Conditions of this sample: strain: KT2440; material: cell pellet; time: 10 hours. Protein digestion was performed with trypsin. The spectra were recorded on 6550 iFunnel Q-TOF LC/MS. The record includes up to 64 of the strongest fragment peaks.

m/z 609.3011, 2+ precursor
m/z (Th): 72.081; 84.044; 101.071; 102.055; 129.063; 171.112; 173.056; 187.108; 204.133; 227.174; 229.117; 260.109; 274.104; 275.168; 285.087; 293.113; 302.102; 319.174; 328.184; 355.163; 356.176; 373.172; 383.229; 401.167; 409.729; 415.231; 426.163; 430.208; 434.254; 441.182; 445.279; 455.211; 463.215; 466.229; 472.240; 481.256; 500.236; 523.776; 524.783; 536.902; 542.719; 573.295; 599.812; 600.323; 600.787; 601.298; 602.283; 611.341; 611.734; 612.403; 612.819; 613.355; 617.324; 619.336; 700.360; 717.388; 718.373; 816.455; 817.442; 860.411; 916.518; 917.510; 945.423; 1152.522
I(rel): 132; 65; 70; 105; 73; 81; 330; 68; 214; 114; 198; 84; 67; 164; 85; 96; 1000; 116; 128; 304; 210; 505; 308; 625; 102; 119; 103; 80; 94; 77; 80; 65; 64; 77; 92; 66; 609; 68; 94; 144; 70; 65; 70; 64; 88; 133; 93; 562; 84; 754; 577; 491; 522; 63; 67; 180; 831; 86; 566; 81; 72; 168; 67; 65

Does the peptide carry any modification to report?
Reportable modification: yes; deamidation on N7.

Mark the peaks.
y2+ = 204.133, y3+ = 275.168, y5+ = 445.279, y7+ = 617.324, y8+ = 718.373, y9+ = 817.442, y10+ = 916.518, b2+ = 173.056, b3+ = 302.102, b4+ = 401.167, b5+ = 500.236, y2-NH3+ = 187.108, y8-H2O+ = 700.360, a3+ = 274.104, a4+ = 373.172, a5+ = 472.240, precursor-NH3++ = 600.787, internal GI = 171.112, internal EV = 229.117, internal EVV = 328.184, imm V = 72.081, imm E-H2O = 84.044, imm E = 102.055

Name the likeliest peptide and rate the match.
GDEVVTN[+0.9840]GGIAGK [95%]